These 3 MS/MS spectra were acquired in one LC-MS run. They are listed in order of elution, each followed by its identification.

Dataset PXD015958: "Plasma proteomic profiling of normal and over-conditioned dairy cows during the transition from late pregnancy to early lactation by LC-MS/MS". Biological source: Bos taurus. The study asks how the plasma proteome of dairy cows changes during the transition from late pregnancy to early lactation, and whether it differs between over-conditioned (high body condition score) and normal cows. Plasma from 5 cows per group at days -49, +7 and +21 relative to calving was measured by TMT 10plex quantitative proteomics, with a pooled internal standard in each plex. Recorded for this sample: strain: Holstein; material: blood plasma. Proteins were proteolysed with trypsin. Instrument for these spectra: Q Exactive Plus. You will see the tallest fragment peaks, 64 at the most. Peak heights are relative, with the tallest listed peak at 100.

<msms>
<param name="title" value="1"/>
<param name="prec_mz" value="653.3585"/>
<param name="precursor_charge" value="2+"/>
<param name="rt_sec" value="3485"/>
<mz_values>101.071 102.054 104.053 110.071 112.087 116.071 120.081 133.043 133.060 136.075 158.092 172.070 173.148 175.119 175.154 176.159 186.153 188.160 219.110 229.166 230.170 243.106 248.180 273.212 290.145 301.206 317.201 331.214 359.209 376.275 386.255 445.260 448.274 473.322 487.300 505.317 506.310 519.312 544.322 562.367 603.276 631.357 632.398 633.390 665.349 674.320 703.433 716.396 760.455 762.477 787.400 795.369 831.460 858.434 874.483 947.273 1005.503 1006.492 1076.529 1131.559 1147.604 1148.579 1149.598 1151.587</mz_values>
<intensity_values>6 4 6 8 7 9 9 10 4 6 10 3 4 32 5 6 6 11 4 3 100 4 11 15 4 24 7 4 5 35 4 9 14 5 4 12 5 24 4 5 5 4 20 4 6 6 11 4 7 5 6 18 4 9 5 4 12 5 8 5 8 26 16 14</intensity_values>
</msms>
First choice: [+229.1629]-AFALAGNQER - confident
Peak annotations: Imm-Q 101.071; Imm-E 102.054; Imm-R-NH3 112.087; Imm-F 120.081; y1-NH3 158.092; y1 175.119; intact tag 230.170; AGN internal 243.106; a1 273.212; b1 301.206; b2 448.274; b3 519.312; y5 603.276; b4 632.398; y6 674.320; b5 703.433; b6 760.455; y7 787.400; y8 858.434; y9 1005.503

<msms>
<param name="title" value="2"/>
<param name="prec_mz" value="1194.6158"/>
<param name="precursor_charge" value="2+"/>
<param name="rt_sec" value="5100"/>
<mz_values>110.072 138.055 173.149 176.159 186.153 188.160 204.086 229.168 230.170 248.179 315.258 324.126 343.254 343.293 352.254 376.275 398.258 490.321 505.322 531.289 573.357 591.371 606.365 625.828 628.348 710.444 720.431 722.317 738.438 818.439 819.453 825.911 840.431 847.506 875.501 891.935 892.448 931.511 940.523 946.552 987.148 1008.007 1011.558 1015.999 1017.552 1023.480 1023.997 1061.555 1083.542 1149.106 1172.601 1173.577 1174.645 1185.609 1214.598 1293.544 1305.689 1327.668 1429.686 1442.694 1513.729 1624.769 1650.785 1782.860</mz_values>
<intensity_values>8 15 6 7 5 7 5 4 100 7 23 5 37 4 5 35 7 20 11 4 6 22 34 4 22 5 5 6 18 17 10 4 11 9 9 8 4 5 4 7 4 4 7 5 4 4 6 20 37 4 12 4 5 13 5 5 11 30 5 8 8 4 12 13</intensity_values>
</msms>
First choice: [+229.1629]-LFTFHADIC[+57.0215]TLPDTEK[+229.1629] with a sodium ion in place of a proton (+21.982 Da) (unlocalised) - probable
Peak annotations: Imm-H 110.072; intact tag 230.170; a1 315.258; b1 343.254; y1 376.275; b2 490.321; y2 505.322; b3-H2O 573.357; b3 591.371; y3 606.365; a4 710.444; b4-H2O 720.431; b4 738.438; y12++ 825.911; y5 840.431; a5 847.506; b5 875.501; b13++ 891.935; b6 946.552; y15++ 1023.480; b7 1061.555; b8 1174.645; precursor-H2O++ 1185.609; y8 1214.598; y9 1327.668; y10 1442.694; y11 1513.729; y12 1650.785; b13 1782.860

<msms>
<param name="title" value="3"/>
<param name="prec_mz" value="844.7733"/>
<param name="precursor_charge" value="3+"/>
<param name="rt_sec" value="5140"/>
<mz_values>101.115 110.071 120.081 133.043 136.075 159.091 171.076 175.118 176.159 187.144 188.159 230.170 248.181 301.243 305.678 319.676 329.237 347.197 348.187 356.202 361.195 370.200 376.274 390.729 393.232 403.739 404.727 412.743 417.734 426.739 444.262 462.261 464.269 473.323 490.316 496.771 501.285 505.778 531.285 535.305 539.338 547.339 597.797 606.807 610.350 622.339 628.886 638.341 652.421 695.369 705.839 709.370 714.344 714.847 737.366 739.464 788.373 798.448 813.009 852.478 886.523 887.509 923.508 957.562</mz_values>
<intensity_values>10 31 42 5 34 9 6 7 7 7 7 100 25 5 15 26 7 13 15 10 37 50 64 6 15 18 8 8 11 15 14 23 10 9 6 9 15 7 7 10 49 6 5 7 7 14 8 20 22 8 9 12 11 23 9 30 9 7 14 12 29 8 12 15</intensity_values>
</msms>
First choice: [+229.1629]-VDGHTLASSN[+0.9840]TDFAFSLYK[+229.1629] - probable
Peak annotations: Imm-H 110.071; Imm-F 120.081; Imm-Y 136.075; intact tag 230.170; a1 301.243; b4++ 319.676; b1 329.237; b5-H2O++ 361.195; b5++ 370.200; y1 376.274; b6-H2O++ 417.734; b6++ 426.739; b2 444.262; b7++ 462.261; b8-H2O++ 496.771; b3 501.285; b8++ 505.778; y2 539.338; b10-H2O++ 597.797; b10++ 606.807; a4 610.350; b4 638.341; y3 652.421; b12-H2O++ 705.839; y10-H2O++ 709.370; b12++ 714.847; y4 739.464; b13++ 788.373; b6 852.478; y5 886.523; b7 923.508; y6 957.562